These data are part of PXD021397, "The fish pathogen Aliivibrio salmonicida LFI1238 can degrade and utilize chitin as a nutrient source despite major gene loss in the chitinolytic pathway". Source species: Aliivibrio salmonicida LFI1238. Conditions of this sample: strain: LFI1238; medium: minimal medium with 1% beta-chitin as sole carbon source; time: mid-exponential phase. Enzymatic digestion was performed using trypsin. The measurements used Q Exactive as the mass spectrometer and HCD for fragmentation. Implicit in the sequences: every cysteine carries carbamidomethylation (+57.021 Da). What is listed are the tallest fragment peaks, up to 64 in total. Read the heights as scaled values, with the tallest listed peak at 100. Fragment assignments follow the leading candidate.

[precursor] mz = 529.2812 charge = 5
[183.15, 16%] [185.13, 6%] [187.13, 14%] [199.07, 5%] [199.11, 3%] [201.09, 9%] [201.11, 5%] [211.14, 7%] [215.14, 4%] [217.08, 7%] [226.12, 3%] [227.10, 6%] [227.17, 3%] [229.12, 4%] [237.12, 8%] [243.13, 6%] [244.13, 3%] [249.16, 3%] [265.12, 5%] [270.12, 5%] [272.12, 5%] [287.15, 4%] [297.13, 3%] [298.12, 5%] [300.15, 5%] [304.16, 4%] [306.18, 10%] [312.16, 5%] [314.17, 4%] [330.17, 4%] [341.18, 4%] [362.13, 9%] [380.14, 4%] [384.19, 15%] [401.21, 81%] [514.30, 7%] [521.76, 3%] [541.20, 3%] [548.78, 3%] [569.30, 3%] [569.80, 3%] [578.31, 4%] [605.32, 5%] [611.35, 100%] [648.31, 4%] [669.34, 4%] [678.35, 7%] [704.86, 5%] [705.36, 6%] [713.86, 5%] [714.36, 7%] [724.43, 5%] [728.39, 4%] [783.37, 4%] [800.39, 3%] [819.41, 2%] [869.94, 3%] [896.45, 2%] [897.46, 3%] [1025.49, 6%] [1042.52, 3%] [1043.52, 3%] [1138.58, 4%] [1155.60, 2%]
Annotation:
304.16	y2 +ER
401.21	y3 +P
201.11	y3^2+
514.30	y4 +L
611.35	y5 +P
306.18	y5^2+
724.43	y6 +I
800.39	b6
1042.52	b8 +IE
521.76	b8^2+
1155.60	b9 +L
578.31	b9^2+
678.35	b11^2+ +AE
713.86	b12^2+ +A
384.19	y3-17
297.13	b2-18
298.12	b2-17
541.20	b4-18
783.37	b6-17
896.45	b7-17
1025.49	b8-17
1138.58	b9-17
569.30	b9-18^2+
569.80	b9-17^2+
605.32	b10-17^2+
669.34	b11-18^2+
704.86	b12-18^2+
287.15	a2
183.15	internal-IP-28
185.13	internal-LA
199.07	internal-DT-18
199.11	internal-PE-28
201.09	internal-AE
211.14	internal-IP
215.14	internal-IE-28
217.08	internal-DT
227.10	internal-PE
227.17	internal-II
229.12	internal-LD
237.12	internal-TY-28
243.13	internal-IE
244.13	internal-DK
265.12	internal-TY
272.12	internal-AEA
300.15	internal-ALD
312.16	internal-LDT-18
314.17	internal-ELA
330.17	internal-LDT
362.13	internal-DTY-18
380.14	internal-DTY
705.36	b12-18^2+ M+1
714.36	b12^2+ M+1
897.46	b7-17 M+1
1043.52	b8 M+1
Possible sequences:
* QWEDKIIELAEALDTYIPLPER (strong, 90%)
Chemical formula: C121H188N28O38
Calculated monoisotopic mass: 2641.3639 Da
Precursor error: +2.1 ppm
Share of listed intensity explained: 91%
Bond coverage: 10 of 21
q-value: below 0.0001
Taxon: Aliivibrio salmonicida
Observed mass: 2641.370 Da